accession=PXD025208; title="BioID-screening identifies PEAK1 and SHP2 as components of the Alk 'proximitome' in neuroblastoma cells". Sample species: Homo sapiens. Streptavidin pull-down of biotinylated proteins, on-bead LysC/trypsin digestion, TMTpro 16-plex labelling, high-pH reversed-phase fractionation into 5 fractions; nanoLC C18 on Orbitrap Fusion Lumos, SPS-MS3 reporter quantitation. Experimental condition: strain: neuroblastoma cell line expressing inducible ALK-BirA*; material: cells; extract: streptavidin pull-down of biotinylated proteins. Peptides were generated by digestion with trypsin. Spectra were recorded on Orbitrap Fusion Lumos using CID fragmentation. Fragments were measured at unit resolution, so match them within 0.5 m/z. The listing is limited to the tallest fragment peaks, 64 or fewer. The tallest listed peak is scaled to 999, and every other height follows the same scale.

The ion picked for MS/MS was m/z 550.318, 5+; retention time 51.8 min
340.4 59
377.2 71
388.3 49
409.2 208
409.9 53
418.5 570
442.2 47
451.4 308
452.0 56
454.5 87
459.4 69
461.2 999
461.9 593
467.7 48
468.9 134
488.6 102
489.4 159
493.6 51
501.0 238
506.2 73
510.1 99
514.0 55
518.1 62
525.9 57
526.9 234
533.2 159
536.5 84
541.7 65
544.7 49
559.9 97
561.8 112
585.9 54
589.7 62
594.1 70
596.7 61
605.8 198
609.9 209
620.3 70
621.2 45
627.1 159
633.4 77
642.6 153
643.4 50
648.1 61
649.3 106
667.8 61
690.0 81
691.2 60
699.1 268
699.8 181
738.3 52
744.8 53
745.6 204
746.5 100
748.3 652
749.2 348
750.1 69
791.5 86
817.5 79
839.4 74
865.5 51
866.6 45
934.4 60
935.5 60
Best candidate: (+304.21)-ALK(+304.21)PPHVILVHGEQNEMAR - 0.99
Mods: a TMTpro tag on the N-terminus and a TMTpro tag on K3
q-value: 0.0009
Protein match: Cleavage and polyadenylation specificity factor subunit 3 (CPSF3, Q9UKF6)
Protein positions: 408-426
Organism: Homo sapiens
Fragment matches:
y3 377.2
y4 506.2
y5 620.3
y6 748.3
y8 934.4
y9++ 536.5
y10++ 585.9
y11++ 642.6
y12++ 699.1
y15++ 865.5
y16+++ 609.9
b2 489.4
b4++ 510.1
b6++ 627.1
b10+++ 559.9
y12-H2O++ 690.0
a2 or b3++ 461.2
b16+++ or y18+++ 791.5
y6 isotope 749.2